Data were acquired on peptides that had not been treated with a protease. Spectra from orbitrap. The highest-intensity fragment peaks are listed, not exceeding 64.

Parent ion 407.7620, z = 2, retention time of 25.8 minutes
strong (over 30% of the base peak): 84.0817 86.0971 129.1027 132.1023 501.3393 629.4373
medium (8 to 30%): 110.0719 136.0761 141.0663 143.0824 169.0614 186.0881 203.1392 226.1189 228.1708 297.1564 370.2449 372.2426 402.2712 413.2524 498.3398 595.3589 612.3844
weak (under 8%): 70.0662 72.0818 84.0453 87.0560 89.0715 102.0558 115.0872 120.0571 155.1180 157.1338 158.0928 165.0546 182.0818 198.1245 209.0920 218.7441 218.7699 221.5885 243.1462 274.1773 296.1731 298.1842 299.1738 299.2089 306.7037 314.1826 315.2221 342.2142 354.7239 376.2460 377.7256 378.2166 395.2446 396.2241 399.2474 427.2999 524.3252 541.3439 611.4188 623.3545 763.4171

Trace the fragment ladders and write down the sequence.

The precursor's neutral mass is 813.509 Da, given m/z 407.7620 and charge 2+.

y series | from C-terminus | start H2O + H+ (19.018):
y1 132.1023: +113.0845 = L/I
y2 203.1392: +71.0369 = A
y3 274.1773: +71.0381 = A
y4 402.2712: +128.0939 = K
y5 501.3393: +99.0681 = V
y6 629.4373: +128.0980 = K
Subtracting the last y ion from MH+: 185.08 = a mass that would fit A + N, or G + Q

b series from the N-terminal end, starting value H+ (1.007):
b2 186.0881: +185.0808 = a mass that would fit A + N, or G + Q
b3 314.1826: +128.0945 = K
b4 413.2524: +99.0698 = V
b5 541.3439: +128.0915 = K
b6 612.3844: +71.0405 = A
Mass difference, last b ion to MH+ minus H2O: 184.12 = a mass that would fit A + L/I

So far the sequence reads {185.0808}KVKAAL, with masses in place of the unread parts. Each L may be isoleucine.

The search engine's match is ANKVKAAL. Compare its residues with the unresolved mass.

185.0808: AN, 185.080 by calculation
Total: 813.507 Da calculated, 813.509 Da from the precursor.

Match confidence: firm
Fragment annotation: 72.0818 [immonium V], 84.0817 [immonium K-NH3], 86.0971 [immonium L/I], 87.0560 [immonium N], 115.0872 [internal AA-CO], 132.1023 [y1], 143.0824 [internal AA], 158.0928 [a2], 169.0614 [b2-NH3], 186.0881 [b2], 198.1245 [b4-H2O++], 203.1392 [y2], 228.1708 [internal KV], 243.1462 [internal NK], 274.1773 [y3], 296.1731 [b3-H2O], 297.1564 [b3-NH3], 298.1842 [b6-NH3++], 299.2089 [internal VKA], 306.7037 [y6-NH3++], 314.1826 [b3], 315.2221 [y6++], 342.2142 [b7++], 370.2449 [internal VKAA], 372.2426 [y7++], 395.2446 [b4-H2O], 396.2241 [b4-NH3], 399.2474 [precursor-NH3++], 402.2712 [y4], 413.2524 [b4], 501.3393 [y5], 524.3252 [b5-NH3], 541.3439 [b5], 595.3589 [b6-NH3], 612.3844 [b6], 629.4373 [y6]